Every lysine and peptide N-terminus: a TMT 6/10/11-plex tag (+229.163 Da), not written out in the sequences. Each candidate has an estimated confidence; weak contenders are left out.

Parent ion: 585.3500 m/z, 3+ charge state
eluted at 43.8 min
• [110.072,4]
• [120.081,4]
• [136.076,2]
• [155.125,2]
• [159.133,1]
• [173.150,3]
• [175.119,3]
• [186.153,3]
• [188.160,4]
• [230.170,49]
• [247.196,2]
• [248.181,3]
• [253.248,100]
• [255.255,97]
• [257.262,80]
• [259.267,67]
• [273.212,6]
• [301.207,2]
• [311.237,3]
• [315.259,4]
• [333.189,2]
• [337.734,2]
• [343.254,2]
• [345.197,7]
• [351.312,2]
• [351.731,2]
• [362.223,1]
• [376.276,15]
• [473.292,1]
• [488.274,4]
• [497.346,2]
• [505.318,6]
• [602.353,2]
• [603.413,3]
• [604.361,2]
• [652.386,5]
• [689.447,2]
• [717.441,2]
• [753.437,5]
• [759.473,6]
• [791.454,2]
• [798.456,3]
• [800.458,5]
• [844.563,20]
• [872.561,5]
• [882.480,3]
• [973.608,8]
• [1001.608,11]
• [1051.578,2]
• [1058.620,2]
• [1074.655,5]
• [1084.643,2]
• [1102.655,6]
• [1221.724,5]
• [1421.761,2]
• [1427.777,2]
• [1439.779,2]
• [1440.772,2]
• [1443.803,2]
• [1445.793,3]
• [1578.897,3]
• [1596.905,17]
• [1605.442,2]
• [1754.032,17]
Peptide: DKGIETFEK (prob. 90%)
PTMs: only the fixed ones | Elemental formula: C71[13C]12H135N14[15N]3O23 | Bond coverage: 8 of 8 | Source protein: VOC domain-containing protein (KIW84_046429, A0A9D4XQY0) | Residues: 121-129
Annotation:
120.081  F immonium
230.170  cleaved tag
345.197  b1
351.731  b2^2
376.276  y1
505.318  y2
652.386  y3
753.437  y4
759.473  b3
844.563  a4
872.561  b4
882.480  y5
973.608  a5
1001.608  b5
1074.655  a6
1084.643  b6-18
1102.655  b6
1754.032  p

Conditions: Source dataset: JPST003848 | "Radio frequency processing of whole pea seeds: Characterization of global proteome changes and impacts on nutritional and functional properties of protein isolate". Sample origin: Lathyrus oleraceus subsp. oleraceus. Yellow pea seeds were treated with radio frequency processing and the protein isolate was analysed by TMT-labelled global proteomics. Runs are fractions of two TMT plexes; the mixed conditions are labelled within each run. Digest: trypsin. Instrument for these spectra: Q Exactive.